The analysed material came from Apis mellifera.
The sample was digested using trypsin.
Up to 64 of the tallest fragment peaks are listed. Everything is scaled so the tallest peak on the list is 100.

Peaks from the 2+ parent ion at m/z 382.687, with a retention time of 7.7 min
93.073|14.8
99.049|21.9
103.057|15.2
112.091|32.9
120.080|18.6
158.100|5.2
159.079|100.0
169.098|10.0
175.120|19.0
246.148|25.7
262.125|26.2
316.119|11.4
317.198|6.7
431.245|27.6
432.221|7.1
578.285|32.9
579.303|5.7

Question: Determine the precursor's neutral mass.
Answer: With 1.00728 as the proton mass, (m/z − 1.00728) × 2 = 763.359 Da.

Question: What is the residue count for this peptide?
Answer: 7 amino acid residues.

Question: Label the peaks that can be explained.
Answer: y(1) +R (175.120); y(2) +A (246.148); y(3) +A (317.198); y(4) +N (431.245); y(5) +F (578.285); y(1)-NH3 (158.100); b(3)-H2O (316.119); a(2) (159.079); internal FN (262.125); F immonium (120.080)

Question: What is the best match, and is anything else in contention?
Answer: DAFNAAR
Assignment confidence: 99%
Close rivals: none in contention

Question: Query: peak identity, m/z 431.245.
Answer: m/z 431.245 corresponds to y(4), i.e. the last 4 residues (NAAR), charge 1+.

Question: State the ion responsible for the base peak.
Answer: The signal at m/z 159.079 is annotated a(2): the first 2 residues (DA), charge 1+, minus CO.

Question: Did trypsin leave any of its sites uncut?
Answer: No missed sites.

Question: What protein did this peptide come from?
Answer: Uncharacterized protein LOC410520 (LOC410520, A0A7M7R6S7), residues 292 to 298.